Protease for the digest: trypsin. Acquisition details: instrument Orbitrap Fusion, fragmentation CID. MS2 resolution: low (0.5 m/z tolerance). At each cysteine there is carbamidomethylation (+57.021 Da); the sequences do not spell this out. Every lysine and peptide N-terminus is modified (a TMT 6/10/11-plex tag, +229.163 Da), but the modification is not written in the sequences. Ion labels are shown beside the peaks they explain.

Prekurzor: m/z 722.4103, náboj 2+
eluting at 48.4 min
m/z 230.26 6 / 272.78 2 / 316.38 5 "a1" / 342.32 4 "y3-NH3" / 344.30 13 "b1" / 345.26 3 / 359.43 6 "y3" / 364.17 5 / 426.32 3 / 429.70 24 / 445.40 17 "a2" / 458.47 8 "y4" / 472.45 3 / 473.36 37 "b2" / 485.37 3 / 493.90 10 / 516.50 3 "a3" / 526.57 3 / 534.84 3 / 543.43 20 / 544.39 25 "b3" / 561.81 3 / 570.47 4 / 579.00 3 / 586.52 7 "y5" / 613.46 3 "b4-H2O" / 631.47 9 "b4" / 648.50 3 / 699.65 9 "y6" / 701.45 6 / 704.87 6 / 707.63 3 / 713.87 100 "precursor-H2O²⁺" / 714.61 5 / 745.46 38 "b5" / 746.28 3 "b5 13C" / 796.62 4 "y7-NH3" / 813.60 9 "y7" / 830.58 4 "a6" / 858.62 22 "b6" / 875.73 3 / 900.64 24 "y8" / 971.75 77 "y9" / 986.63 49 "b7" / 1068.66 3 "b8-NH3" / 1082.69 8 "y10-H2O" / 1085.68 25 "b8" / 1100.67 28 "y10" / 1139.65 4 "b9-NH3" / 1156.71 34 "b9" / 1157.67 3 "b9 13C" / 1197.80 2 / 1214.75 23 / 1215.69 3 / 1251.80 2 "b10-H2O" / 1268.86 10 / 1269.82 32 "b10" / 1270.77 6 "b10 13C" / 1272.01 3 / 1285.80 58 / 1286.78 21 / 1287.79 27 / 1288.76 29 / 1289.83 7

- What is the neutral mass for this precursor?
  1442.806 Da [(m/z − 1.00728) × 2].

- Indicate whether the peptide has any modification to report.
  Negative.

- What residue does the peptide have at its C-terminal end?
  Arginine, symbol R.

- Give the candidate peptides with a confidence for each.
  NEASNLQVAIR (near certain)

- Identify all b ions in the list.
  b1, b2, b3, b4, b5, b6, b7, b8, b9 and b10.

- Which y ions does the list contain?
  y3, y4, y5, y6, y7, y8, y9 and y10.

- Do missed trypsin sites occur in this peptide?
  No, none.

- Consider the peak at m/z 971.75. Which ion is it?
  The annotation at m/z 971.75 is y9, which stands for the last 9 residues (ASNLQVAIR), charge 1+.